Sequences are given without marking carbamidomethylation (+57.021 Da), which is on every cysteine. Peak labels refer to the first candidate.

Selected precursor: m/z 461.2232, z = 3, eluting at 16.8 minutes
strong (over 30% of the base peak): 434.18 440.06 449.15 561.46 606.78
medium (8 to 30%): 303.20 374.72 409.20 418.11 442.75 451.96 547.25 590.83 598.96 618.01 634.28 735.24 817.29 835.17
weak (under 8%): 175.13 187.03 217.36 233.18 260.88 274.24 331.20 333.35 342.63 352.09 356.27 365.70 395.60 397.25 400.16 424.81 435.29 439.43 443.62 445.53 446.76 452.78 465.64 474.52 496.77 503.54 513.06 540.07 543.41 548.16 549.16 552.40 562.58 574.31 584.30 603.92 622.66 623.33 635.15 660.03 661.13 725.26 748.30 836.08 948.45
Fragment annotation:
175.13 → y1
233.18 → a2
303.20 → y2
331.20 → b5++
374.72 → b6++ or y9+++
409.20 → b7-H2O++
418.11 → b7++
434.18 → y3
435.29 → y3 13C
547.25 → y4
548.16 → y4 13C
561.46 → y9++
618.01 → y10++
634.28 → y5
635.15 → y5 13C
748.30 → b6
817.29 → b7-H2O
948.45 → b8
First choice: M[Oxidation]IDRESSLMQR
Est. probability: 0.99
Not ruled out: none close
PTMs: oxidation on M1
Precursor mass error: -0.9 ppm
Share of listed intensity explained: 37%
Source protein: Nucleic acid-binding protein (C8U37_101108, A0A2T5IR17)
Observed mass: 1380.648 Da

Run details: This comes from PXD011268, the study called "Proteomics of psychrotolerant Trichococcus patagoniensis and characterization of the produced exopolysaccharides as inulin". The sample derives from Trichococcus patagoniensis. Sample conditions: strain: DSM 18806T; material: cells; treatment: growth at 30 °C; extract: French press lysate, in-gel tryptic digest; fraction: gel slice b. The peptides result from digestion with trypsin. Which instrument and fragmentation? LTQ Orbitrap and CID. MS2 resolution: low (0.5 m/z tolerance).